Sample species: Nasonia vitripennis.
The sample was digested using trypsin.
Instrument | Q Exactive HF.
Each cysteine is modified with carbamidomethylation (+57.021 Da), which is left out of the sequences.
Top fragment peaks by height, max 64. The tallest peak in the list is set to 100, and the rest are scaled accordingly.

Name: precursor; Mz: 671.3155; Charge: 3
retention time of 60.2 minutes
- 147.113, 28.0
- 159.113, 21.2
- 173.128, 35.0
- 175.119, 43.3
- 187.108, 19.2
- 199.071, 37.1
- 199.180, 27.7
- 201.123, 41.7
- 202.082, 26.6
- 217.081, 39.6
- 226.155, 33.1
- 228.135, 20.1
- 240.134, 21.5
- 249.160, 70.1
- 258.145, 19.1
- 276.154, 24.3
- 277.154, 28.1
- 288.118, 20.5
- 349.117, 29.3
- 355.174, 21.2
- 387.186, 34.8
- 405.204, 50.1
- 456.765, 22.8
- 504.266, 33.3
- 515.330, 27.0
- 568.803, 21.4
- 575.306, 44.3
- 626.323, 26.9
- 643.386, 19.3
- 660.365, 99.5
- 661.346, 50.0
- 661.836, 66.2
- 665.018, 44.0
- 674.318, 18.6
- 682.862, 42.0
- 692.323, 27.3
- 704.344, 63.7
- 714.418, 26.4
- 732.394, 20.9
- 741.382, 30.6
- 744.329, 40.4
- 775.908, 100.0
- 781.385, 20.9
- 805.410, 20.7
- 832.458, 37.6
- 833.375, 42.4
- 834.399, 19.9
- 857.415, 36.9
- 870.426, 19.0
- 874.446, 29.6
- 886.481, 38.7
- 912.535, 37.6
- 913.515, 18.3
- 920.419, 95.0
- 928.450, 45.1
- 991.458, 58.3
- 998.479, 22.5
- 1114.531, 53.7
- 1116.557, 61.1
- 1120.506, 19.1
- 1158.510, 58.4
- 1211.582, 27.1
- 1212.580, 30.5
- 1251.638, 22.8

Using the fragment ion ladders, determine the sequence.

For precursor m/z 671.3155 and charge 3+: neutral mass 2010.925 Da.

The y-ion series, read from the C-terminus, with a start of 19.018 (water plus a proton):
y1 147.113: +128.095 = K
y2 276.154: +129.041 = E
y3 405.204: +129.050 = E
y4 504.266: +99.062 = V
y5 575.306: +71.040 = A
y6 704.344: +129.038 = E
y7 833.375: +129.031 = E
y8 920.419: +87.044 = S
y9 991.458: +71.039 = A
y10 1120.506: +129.048 = E
Between the last y ion and the whole peptide (MH+): 891.43 = residues not identified by this step

For the b series, read from the N-terminus and start from a proton (1.007):
b2 277.154: +276.147 = possibly L/I + Y
b 692.323: +415.169 = residues not identified by this step
b 805.410: +113.087 = L/I

Joining the ladders at b 805.410 and y 1120.506: 87.02 = S

From these steps alone: <276.147><415.169>LSEASEEAVEEK. Each L may be isoleucine.

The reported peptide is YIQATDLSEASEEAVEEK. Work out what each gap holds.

Gap 276.147 -> YI (276.147)
Gap 415.169 -> QATD (415.170)
Calculated mass 2010.927 Da; observed 2010.925 Da.

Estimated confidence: near certain
Peak annotations:
147.113 → y1
276.154 → y2
405.204 → y3
504.266 → y4
575.306 → y5
704.344 → y6
833.375 → y7
920.419 → y8
991.458 → y9
1120.506 → y10
277.154 → b2
692.323 → b6
805.410 → b7
258.145 → y2-H2O
387.186 → y3-H2O
674.318 → b6-H2O
874.446 → b8-H2O
249.160 → a2
288.118 → int. ATD